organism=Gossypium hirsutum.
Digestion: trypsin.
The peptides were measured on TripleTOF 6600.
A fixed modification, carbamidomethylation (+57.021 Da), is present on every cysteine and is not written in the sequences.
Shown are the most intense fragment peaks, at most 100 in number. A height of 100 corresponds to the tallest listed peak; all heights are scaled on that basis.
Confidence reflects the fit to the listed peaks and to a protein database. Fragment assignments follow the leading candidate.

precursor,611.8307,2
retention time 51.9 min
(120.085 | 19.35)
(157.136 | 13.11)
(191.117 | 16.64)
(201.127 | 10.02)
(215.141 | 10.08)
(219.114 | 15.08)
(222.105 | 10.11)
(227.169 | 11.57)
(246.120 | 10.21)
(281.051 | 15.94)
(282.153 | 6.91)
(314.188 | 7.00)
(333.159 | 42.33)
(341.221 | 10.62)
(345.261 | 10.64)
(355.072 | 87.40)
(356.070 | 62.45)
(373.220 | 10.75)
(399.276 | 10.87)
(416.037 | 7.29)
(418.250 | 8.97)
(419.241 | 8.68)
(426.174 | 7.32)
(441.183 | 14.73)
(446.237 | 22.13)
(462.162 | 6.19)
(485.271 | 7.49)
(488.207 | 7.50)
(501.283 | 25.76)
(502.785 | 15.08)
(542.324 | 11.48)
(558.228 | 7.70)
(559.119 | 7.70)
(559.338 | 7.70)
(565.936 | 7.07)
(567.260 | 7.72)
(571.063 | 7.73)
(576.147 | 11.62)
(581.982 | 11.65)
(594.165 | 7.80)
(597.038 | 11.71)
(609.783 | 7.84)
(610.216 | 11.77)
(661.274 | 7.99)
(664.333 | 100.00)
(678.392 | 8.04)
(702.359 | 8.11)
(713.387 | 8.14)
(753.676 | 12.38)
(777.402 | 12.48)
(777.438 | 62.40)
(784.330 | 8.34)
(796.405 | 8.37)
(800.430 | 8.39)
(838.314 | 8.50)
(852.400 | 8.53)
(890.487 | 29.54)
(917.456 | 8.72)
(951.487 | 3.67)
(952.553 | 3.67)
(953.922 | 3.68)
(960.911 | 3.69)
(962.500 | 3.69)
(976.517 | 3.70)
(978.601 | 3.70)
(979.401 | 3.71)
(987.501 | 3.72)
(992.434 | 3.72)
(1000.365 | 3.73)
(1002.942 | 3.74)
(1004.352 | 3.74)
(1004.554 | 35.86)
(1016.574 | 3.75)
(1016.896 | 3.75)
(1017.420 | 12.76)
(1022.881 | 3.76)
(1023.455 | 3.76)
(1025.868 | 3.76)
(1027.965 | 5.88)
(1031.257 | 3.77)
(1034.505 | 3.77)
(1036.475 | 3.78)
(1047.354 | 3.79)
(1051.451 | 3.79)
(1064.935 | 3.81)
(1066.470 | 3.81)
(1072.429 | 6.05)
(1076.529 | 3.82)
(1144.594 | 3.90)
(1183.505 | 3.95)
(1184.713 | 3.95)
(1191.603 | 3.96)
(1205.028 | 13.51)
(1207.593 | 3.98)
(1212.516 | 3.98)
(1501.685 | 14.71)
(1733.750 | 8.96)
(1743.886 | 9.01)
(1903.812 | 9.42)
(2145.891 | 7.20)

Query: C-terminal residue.
R, that is, arginine.

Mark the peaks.
191.117 (a2), 219.114 (b2), 333.159 (b3), 341.221 (NLL internal), 373.220 (y3), 446.237 (b4), 501.283 (y4), 502.785 (y8++), 664.333 (y5), 777.438 (y6), 951.487 (b8), 1004.554 (y8)

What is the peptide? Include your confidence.
1. AFNLLYQTPR, probability 99%

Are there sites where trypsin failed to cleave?
No missed sites.

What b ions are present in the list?
b2, b3, b4 and b8.

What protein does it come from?
Vicilin C72 precursor (LOC107928551, A0ABM2BIK4), residues 385 to 394 (shared; other genes: 1).

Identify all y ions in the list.
y3, y4, y5, y6 and y8.